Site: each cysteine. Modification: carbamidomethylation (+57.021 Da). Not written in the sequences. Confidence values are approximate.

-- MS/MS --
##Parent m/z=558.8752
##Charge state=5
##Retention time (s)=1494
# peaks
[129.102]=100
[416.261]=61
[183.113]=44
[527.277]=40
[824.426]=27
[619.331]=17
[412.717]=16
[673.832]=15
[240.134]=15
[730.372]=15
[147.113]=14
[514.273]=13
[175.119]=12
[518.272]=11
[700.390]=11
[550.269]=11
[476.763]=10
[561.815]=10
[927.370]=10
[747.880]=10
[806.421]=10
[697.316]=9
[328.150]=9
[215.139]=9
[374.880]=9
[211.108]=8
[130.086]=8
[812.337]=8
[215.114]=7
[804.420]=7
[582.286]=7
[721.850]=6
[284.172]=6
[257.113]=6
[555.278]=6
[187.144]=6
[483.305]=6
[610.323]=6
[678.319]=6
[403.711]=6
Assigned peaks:
| m/z | ion |
|---|---|
| 147.113 | y1+ +K |
| 284.172 | y2+ +H |
| 483.305 | y4+ +KA |
| 824.426 | y7+ +PED |
| 412.717 | y7++ |
| 476.763 | y8++ +K |
| 561.815 | y10++ +GI |
| 374.880 | y10+++ |
| 619.331 | y11++ +D |
| 747.880 | y13++ +EQ |
| 804.420 | y14++ +I |
| 211.108 | b2+ +[-17.0265]-QV |
| 582.286 | b5+ +EKN |
| 697.316 | b6+ +D |
| 812.337 | b7+ +D |
| 927.370 | b8+ +D |
| 129.102 | y1-H2O+ |
| 130.086 | y1-NH3+ |
| 806.421 | y7-H2O+ |
| 403.711 | y7-H2O++ |
| 610.323 | y11-H2O++ |
| 183.113 | a2+ |
| 555.278 | precursor-H2O^5 |
| 678.319 | int. PEDKAH |
Proposed peptides:
1. [-17.0265]-QVEKNDDDQKIEQDGIKPEDKAHK | 99%
Elemental formula: C117H188N34O45
Mass error: -2.6 ppm
Matched intensity: 59%
Bond coverage: 14 of 23
Protein match: Neuromodulin (GAP43, P17677)
Position in protein: 10-33
Species: Homo sapiens
Precursor neutral mass: 2789.340 Da
Residues whose order the peaks leave open: Q1-V2, E3-N5, Q9-K10, E12-Q13, G15-I16, P18-D20, K21-A22

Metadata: The sample material stems from Homo sapiens. Proteins from tissues or cells fractionated by SDS-PAGE (gel bands) or tryptic peptides fractionated by basic pH reversed-phase chromatography; fractions analysed by LC-MS/MS on LTQ Orbitrap Velos or Elite with high-resolution MS and MS/MS. Experimental condition: clinical group: histologically normal; time: fetal; material: gut; extract: basic reversed-phase peptide fractionation; method: basic reversed-phase fractionation, LTQ Orbitrap Elite; fraction: 04. The protease used was trypsin. Note that fragmentation was by HCD.